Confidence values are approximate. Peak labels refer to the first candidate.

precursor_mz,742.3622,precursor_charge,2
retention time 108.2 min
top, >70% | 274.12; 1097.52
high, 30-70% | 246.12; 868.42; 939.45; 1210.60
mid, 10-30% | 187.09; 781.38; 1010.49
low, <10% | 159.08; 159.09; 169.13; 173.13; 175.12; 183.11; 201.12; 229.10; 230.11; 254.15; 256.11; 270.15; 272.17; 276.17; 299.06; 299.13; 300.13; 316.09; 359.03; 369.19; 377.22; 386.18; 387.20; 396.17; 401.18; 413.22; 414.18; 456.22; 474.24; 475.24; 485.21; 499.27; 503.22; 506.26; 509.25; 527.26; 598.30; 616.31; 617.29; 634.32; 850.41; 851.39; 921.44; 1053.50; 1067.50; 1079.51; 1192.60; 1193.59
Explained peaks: 175.12 y1 | 276.17 y2 | 377.22 y3 | 506.26 y4 | 634.32 y5 | 781.38 y6 | 868.42 y7 | 939.45 y8 | 1010.49 y9 | 1097.52 y10 | 1210.60 y11 | 274.12 b2 | 387.20 b3 | 474.24 b4 | 616.31 b6 | 850.41 b8 | 617.29 y5-NH3 | 851.39 y7-NH3 | 921.44 y8-H2O | 1079.51 y10-H2O | 1192.60 y11-H2O | 1193.59 y11-NH3 | 256.11 b2-H2O | 369.19 b3-H2O | 456.22 b4-H2O | 527.26 b5-H2O | 598.30 b6-H2O | 246.12 a2 | 159.08 int. SA | 173.13 int. IS-CO | 183.11 int. IS-H2O | 201.12 int. IS | 230.11 int. SAA | 159.09 imm. W
Interpretation: SWISAASFQETTR
ID confidence: firm
Mods: none
Calculated monoisotopic mass: 1482.7103 Da
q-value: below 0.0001
Protein match: DNA-directed RNA polymerase subunit beta' (rpoC, O67763)
Organism: Aquifex aeolicus
Observed mass: 1482.710 Da
Residues the ladder does not order: S1-W2

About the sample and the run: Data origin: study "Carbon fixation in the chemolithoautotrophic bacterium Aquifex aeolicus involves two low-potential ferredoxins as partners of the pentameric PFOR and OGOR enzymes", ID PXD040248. Sampled organism(s): Aquifex aeolicus. Sample details: strain: VF5; material: cells; medium: SME mineral medium with thiosulfate under H2/CO2; time: late exponential phase; extract: total protein extract (5% SDS), S-Trap digestion. Proteins were digested with trypsin. For these measurements the instrument was Q Exactive and fragmentation was done by HCD.